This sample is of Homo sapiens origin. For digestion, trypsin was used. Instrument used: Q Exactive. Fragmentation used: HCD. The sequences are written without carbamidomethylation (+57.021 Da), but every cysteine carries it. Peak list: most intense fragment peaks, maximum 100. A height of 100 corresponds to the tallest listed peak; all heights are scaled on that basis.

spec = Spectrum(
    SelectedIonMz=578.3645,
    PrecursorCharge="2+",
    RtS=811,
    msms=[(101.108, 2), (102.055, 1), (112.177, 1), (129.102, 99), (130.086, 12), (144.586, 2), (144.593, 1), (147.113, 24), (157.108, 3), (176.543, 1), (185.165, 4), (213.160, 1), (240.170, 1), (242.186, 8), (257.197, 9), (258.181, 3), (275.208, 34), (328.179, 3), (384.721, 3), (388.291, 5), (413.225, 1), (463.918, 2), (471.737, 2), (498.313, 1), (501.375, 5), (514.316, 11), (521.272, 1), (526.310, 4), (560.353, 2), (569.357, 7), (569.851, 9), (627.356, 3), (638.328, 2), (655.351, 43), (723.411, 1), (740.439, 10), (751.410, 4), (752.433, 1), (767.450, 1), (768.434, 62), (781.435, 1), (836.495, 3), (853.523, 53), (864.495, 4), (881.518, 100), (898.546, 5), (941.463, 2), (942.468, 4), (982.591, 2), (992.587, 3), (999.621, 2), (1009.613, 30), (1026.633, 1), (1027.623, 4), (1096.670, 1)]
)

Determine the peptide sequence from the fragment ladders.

Precursor m/z 578.3645 at 2+ works out to 1154.714 Da neutral mass.

Here is the y series, read from the C-terminus and starting from water plus a proton (19.018):
y1 147.113: +128.095 = K
y2 275.208: +128.095 = K
y3 388.291: +113.083 = L/I
y4 501.375: +113.084 = L/I
y 999.621: +498.246 = an open gap
MH+ minus the last y ion: 156.10 = R

b ladder, read from the N-terminal end, beginning with a proton (1.007):
b 413.225: +412.218 = an open gap
b 526.310: +113.085 = L/I
b 655.351: +129.041 = E
b 768.434: +113.083 = L/I
b 881.518: +113.084 = L/I
b 1009.613: +128.095 = K
Delta mass, final b ion to full peptide (MH+ minus water): 128.10 = K

Given the precursor mass, the b ion at 413.225 and the y ion at 999.621 break bonds that are 256.12 apart: maybe Q + Q

Putting the steps together: R{256.12}LELLKK. This is not a full sequence. Leu and Ile weigh the same, so both are written L.

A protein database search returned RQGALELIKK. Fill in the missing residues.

QGA weighs 256.117, for the gap of 256.12.
Its calculated mass is 1154.714 Da, and the precursor gives 1154.714.

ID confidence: 99%
Fragment annotation:
101.108  K immonium
102.055  E immonium
129.102  y1-H2O
130.086  y1-NH3
147.113  y1
242.186  internal IK
257.197  y2-H2O
258.181  y2-NH3
275.208  y2
328.179  b6++
384.721  b7++
388.291  y3
413.225  b4
498.313  a5
501.375  y4
526.310  b5
569.357  parent-H2O++
569.851  parent-NH3++
627.356  a6
638.328  b6-NH3
655.351  b6
740.439  a7
751.410  b7-NH3
768.434  b7
853.523  a8
864.495  b8-NH3
881.518  b8
982.591  y9-NH3
992.587  b9-NH3
999.621  y9
1009.613  b9